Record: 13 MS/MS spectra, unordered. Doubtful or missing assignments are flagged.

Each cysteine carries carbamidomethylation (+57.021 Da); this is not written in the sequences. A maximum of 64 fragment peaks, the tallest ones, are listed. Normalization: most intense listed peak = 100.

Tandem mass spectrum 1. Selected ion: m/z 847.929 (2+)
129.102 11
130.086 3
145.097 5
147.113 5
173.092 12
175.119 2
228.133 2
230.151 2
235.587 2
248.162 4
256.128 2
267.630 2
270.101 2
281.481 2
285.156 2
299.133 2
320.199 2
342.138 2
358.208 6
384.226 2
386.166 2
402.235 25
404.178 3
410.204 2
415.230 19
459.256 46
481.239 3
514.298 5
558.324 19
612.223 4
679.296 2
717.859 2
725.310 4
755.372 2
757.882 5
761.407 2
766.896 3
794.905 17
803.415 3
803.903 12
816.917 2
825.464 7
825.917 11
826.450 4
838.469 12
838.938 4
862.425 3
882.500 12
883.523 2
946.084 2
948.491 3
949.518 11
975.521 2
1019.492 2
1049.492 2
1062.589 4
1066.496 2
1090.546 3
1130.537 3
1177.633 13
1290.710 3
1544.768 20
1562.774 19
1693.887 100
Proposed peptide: KTMTPLEEAESFRR
P(correct): 40%
Annotation:
y1 175.119
b2 230.151
b10 1130.537
prec-18^2 838.938

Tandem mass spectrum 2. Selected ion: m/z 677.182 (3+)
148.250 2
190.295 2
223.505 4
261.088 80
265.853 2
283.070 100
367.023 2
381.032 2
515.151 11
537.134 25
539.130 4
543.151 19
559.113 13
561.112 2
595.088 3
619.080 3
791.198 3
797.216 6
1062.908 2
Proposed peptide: unknown

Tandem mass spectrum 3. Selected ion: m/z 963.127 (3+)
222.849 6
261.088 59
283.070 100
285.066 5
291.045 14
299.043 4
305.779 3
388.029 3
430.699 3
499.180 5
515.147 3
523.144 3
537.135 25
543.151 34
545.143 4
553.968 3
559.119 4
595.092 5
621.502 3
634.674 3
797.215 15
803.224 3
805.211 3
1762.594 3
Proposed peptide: none found

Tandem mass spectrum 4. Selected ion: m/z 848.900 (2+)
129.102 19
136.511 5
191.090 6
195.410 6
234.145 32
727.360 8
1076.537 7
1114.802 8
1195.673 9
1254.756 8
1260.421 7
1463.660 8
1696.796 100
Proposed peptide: DFAAGQGLDARM[+15.9949]VDSK
P(correct): 60%
Annotation:
y2 234.145
b14 1463.660
y1-18 129.102
prec 1696.796

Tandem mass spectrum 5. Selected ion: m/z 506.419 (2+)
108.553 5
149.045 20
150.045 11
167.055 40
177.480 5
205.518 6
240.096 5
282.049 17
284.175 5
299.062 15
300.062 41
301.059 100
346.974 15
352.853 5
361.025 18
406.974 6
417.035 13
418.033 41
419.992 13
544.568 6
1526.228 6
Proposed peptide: unknown

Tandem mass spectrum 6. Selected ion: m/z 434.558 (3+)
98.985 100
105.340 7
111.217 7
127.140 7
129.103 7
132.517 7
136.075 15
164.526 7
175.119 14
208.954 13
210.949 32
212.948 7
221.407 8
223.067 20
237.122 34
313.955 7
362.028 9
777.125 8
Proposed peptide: KAFTDAQIHDR
P(correct): 60%
Annotation:
y1 175.119

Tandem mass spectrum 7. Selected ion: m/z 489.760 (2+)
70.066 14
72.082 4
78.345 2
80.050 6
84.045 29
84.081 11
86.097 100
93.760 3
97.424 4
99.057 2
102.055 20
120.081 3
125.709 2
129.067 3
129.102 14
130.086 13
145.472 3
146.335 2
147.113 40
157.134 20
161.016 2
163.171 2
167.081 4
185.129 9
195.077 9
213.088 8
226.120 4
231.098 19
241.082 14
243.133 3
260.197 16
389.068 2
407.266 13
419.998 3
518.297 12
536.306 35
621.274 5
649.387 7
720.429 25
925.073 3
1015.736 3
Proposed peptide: EEAIEFLK
P(correct): 98%
PTMs: none; Elemental formula: C45H71N9O15; Protein: Large ribosomal subunit protein uL5 (rpl5p, A0A060HM94); Order not fixed by the main ion series: none
Annotation:
y1 147.113
y2 260.197
y3 407.266
y4 536.306
y5 649.387
y6 720.429
y1-18 129.102
y1-17 130.086
y4-18 518.297
b2-18 241.082
a1 102.055
a2 231.098
internal-AI-28 157.134
internal-AI 185.129
internal-IE 243.133
immonium E-18 84.045
immonium K-17 84.081
immonium L/I 86.097
immonium F 120.081

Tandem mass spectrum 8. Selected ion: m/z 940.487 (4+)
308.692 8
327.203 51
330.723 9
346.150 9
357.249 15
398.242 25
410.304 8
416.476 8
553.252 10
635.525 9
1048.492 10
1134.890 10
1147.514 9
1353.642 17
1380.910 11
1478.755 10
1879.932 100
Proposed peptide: [+42.0106]-GVKALDSPHVGHVVREADNAIVVFGEGGDRYDIPK
P(correct): 55%
Annotation:
y3 357.249
y12 1353.642
b3 327.203
b4 398.242
b32^3 1134.890

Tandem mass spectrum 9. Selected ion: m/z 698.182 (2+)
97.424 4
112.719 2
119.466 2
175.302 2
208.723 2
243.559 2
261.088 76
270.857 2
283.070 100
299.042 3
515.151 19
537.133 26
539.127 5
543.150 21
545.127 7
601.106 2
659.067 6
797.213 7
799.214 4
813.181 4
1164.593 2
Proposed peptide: unassigned

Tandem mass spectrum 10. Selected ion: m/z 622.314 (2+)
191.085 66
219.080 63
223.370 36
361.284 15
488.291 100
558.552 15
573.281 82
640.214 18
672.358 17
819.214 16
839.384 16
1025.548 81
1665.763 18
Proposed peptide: SMTGEIHPMLK
P(correct): 40%
Annotation:
y4 488.291
y9 1025.548
b2 219.080
a2 191.085

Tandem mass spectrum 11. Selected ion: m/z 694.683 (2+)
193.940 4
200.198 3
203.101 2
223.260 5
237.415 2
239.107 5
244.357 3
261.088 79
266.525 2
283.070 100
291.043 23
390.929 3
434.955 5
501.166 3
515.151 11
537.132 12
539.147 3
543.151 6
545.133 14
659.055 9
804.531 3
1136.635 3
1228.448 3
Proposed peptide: unassigned

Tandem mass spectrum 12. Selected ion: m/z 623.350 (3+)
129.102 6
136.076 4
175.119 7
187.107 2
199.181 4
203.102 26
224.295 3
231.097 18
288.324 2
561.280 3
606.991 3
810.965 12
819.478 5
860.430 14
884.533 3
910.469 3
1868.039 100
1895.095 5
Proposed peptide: TEAGENRLLPITIRER
P(correct): 60%
Annotation:
y1 175.119
y7 884.533
y14^2 819.478
b2 231.097
y14-17^2 810.965
a2 203.102
prec 1868.039

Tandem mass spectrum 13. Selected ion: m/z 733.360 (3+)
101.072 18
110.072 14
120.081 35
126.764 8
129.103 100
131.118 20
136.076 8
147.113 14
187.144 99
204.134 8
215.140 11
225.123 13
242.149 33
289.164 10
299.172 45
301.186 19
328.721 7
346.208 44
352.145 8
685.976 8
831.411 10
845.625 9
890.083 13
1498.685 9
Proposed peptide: no reliable match

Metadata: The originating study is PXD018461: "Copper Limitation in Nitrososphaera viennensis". Species sampled: Nitrososphaera viennensis EN76. Proteins were proteolysed with trypsin. Mass spectrometer: Q Exactive Plus. Where isotope peaks gave a fragment's charge, it was converted to its singly charged m/z.